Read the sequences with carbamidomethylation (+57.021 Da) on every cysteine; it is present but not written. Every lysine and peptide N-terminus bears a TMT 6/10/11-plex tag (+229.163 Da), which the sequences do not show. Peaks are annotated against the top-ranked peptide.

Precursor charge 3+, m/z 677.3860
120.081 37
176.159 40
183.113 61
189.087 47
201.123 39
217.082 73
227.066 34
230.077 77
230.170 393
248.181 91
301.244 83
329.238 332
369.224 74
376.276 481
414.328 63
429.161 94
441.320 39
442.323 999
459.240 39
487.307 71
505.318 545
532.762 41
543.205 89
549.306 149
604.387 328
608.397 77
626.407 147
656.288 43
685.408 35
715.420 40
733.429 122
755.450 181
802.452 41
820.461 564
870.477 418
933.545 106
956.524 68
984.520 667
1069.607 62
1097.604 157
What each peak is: 376.276 [y(1) +K]; 505.318 [y(2) +E]; 604.387 [y(3) +V]; 733.429 [y(4) +E]; 820.461 [y(5) +S]; 933.545 [y(6) +I]; 329.238 [b(1) +V]; 442.323 [b(2) +I]; 626.407 [b(4) +PS]; 755.450 [b(5) +E]; 870.477 [b(6) +D]; 984.520 [b(7) +N]; 1097.604 [b(8) +L]; 487.307 [y(2)-H2O]; 715.420 [y(4)-H2O]; 802.452 [y(5)-H2O]; 608.397 [b(4)-H2O]; 301.244 [a(1)]; 414.328 [a(2)]; 956.524 [a(7)]; 1069.607 [a(8)]; 183.113 [internal IS-H2O]; 189.087 [internal SE-CO]; 201.123 [internal IS]; 217.082 [internal SE]; 230.077 [internal DN]; 429.161 [internal PSED]; 543.205 [internal PSEDN]; 656.288 [internal PSEDNL]; 230.170 [whole tag]
First choice: VIPSEDNLISEVEK
Est. probability: 0.99
Molecular formula: C84[13C]8H154N18[15N]2O30; Monoisotopic mass: 2029.1349 Da; Precursor mass error: +0.6 ppm; Share of listed intensity explained: 92%; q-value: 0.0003; Taxon: Homo sapiens

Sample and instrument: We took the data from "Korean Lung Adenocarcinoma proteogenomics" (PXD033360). The biological material was derived from Homo sapiens. The sample: material: lung tissue; clinical group: never-smoker lung adenocarcinoma without EGFR or ALK alteration; extract: tryptic peptides, high-pH reversed-phase fraction, global proteome; fraction: 6. enzyme=trypsin. Instrument and fragmentation method: Q Exactive, HCD.